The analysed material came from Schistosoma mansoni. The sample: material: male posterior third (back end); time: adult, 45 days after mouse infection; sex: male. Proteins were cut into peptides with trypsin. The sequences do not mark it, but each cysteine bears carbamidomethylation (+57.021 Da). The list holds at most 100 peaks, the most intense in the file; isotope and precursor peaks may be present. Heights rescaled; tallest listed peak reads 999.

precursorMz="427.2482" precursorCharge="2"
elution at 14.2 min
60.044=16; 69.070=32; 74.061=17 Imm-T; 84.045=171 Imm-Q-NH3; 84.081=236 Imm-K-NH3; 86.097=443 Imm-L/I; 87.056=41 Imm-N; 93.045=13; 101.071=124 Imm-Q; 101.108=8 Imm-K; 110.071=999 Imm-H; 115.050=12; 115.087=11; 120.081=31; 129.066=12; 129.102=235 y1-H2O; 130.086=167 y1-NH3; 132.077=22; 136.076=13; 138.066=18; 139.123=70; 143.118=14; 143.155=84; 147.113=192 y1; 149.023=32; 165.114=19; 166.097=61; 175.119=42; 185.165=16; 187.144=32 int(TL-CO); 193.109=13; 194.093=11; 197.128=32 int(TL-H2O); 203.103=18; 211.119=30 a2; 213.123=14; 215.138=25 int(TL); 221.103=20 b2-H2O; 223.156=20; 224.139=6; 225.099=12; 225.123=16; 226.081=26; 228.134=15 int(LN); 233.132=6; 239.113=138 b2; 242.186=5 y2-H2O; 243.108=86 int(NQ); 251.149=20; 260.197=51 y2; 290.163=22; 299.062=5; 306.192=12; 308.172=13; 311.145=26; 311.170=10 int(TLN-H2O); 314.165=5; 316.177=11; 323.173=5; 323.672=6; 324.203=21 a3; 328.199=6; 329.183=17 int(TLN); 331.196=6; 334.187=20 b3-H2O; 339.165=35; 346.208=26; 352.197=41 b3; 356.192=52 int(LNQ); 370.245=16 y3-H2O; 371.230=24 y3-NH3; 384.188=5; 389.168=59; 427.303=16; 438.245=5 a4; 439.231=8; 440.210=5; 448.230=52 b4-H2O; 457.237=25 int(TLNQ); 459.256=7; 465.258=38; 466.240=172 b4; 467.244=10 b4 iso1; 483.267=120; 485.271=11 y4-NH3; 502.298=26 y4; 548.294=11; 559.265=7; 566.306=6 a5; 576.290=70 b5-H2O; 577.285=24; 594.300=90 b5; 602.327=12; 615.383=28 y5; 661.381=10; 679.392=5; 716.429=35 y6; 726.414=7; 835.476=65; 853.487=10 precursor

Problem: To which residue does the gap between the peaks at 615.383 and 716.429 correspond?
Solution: Here the gap is 101.046, a match for threonine (T) with its residue mass of 101.048.

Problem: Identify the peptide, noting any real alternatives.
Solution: HTLNQIK
Chance of being right: 99%

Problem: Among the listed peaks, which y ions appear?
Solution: y1, y2, y4, y5 and y6.

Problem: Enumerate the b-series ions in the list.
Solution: b2, b3, b4 and b5.

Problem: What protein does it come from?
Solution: Putative chaperonin containing t-complex protein 1, zeta subunit, tcpz (G4V5L4), residues 389 to 395.

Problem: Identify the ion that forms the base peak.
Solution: The ion Imm-H accounts for m/z 110.071: the immonium ion of histidine.